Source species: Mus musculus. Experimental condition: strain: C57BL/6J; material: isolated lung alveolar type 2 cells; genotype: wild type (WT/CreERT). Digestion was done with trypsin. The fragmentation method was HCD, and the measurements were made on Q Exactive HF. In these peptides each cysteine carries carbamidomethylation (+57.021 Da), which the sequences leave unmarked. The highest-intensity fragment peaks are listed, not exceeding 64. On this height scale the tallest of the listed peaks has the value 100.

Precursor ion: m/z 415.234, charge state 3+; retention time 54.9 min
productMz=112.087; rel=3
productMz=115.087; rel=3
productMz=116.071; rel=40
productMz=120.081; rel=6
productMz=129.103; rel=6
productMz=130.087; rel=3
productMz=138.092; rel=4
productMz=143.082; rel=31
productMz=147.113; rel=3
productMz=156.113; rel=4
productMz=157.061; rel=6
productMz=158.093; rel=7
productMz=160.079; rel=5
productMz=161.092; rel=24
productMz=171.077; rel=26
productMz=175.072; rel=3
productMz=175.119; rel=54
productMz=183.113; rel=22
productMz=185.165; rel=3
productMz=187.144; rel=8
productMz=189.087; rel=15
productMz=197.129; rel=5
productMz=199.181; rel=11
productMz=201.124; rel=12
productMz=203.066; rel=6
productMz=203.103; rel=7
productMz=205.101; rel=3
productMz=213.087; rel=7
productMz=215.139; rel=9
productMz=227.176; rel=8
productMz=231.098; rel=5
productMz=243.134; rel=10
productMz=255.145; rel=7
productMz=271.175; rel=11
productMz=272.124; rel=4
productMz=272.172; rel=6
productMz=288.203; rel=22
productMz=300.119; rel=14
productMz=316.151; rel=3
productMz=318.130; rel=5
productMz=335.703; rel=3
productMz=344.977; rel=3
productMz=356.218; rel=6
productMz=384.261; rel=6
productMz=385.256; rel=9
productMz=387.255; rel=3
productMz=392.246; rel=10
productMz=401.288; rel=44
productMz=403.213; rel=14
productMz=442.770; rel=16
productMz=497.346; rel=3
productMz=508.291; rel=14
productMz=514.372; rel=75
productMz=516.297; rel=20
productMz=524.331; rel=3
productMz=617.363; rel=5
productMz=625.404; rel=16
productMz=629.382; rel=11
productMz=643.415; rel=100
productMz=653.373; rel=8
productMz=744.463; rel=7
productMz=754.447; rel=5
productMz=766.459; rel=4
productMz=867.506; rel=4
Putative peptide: EVMTLERPLR
ID confidence: almost certain, 99%
Monoisotopic mass: 1242.6754 Da | Intensity explained: 22% | Taxon: Mus musculus
Peaks accounted for: [(112.09, "Imm-R-17"), (158.09, "y1-17"), (175.12, "y1"), (201.12, "a2"), (271.18, "y2-17"), (288.20, "y2"), (335.70, "y5^2"), (385.26, "y3"), (392.25, "y6^2"), (442.77, "y7^2"), (508.29, "y8^2"), (524.33, "y4-17"), (653.37, "y5-17"), (766.46, "y6-17"), (867.51, "y7-17")]
Probably mixed in: SDLLMPR, charge 2, m/z 416.23; its peaks: b2 203.07, y2 272.17, b3 316.15, y3 403.21, y4 516.30, y5 629.38